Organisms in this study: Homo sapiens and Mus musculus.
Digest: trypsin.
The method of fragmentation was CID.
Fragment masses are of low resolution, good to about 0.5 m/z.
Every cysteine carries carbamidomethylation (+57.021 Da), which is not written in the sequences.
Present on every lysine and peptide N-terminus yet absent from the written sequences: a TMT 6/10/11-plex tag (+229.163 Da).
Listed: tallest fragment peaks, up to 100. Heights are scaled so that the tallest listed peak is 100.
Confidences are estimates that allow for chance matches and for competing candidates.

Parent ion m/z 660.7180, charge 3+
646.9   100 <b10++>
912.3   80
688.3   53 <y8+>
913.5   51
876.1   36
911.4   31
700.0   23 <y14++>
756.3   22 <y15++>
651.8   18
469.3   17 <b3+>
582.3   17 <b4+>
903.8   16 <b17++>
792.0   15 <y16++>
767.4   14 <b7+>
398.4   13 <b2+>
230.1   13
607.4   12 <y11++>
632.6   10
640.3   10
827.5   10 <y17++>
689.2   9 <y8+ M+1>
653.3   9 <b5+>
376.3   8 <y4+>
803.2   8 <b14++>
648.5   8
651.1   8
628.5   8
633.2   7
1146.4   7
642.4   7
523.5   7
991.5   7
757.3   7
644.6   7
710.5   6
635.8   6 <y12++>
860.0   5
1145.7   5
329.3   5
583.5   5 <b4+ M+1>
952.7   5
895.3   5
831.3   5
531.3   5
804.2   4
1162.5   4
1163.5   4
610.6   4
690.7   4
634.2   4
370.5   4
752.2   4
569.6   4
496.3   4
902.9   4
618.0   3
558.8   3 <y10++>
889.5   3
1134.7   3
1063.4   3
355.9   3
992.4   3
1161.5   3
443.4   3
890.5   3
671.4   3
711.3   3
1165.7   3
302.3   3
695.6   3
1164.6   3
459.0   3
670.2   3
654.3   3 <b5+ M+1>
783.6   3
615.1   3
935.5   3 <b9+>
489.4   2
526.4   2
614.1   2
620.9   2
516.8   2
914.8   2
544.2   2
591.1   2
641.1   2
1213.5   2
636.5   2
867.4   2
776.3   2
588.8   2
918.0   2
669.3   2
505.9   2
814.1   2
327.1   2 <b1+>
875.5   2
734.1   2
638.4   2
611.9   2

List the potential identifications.
PAALAGGPAKPGGTGGSR
Chance of being right: 99%
Competing matches: none